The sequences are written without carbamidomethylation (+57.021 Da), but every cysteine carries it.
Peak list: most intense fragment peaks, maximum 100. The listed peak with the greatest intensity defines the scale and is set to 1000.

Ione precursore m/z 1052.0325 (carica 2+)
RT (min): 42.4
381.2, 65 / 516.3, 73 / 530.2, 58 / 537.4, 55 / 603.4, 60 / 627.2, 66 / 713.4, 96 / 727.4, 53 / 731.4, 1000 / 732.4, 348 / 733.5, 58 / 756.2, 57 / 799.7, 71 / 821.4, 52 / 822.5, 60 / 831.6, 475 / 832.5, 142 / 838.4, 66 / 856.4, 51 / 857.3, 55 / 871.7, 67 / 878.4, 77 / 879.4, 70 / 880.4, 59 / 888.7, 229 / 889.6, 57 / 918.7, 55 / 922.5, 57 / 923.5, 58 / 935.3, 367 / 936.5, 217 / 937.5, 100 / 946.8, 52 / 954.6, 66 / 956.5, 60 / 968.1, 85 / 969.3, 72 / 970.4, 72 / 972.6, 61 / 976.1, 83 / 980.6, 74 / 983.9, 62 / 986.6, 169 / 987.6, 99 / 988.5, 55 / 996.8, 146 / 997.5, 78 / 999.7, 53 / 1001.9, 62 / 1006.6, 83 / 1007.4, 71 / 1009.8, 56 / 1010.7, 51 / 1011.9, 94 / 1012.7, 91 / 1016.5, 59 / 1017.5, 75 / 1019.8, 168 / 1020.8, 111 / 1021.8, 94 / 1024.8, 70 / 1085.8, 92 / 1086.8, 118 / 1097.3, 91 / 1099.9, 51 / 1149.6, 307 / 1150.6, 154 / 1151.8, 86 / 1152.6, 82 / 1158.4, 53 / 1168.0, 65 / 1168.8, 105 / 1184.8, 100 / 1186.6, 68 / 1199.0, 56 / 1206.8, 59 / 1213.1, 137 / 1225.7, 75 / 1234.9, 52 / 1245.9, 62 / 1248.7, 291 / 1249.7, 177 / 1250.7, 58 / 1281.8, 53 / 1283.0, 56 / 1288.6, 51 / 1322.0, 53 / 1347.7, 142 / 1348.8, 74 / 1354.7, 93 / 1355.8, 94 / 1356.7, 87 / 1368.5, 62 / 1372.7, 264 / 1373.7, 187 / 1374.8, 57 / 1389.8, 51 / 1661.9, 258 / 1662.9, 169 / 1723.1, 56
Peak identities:
y3 381.2
y5 537.4
y7-H2O 713.4
y7 731.4
y7 isotope 732.4
y16^2+ 831.6
b8-NH3 838.4
y8 878.4
y17^2+ 888.7
y9 935.3
b9 954.6
y19-H2O^2+ 986.6
y11 1149.6
b11 1168.8
b12 1225.7
y12 1248.7
y12 isotope 1249.7
y13 1347.7
y13 isotope 1348.8
b13-H2O 1354.7
b13-NH3 1355.8
b13-NH3 isotope 1356.7
b13 1372.7
b13 isotope 1373.7
y16 1661.9
y16 isotope 1662.9
ID: ITINPGCVVVDGM[+15.9949]PPGVSFK
How sure: very strong
Elemental formula: C93H151N23O28S2 | Calculated monoisotopic mass: 2102.0540 Da | Intensity explained: 49% | Cleavages seen: 10 of 19 | From protein: General transcription factor II-I (GTF2I, P78347) | Location: 897-916 | Organism: Homo sapiens | Observed mass: 2102.050 Da

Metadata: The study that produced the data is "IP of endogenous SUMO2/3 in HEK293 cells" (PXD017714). Organism(s): Homo sapiens. Sample details: strain: HEK293 Flp-In T-REx; material: cells; genotype: tetracycline-inducible BirA*-glucocorticoid receptor (wild type GR); treatment: vehicle (ethanol); time: 2 h; temperature: 37 °C (no heat shock); extract: SUMO2/3 immunoprecipitation. Protease used: trypsin. The peptide ions were fragmented by CID; the mass spectrometer was LTQ Orbitrap Elite. Fragment tolerance: 0.5 m/z.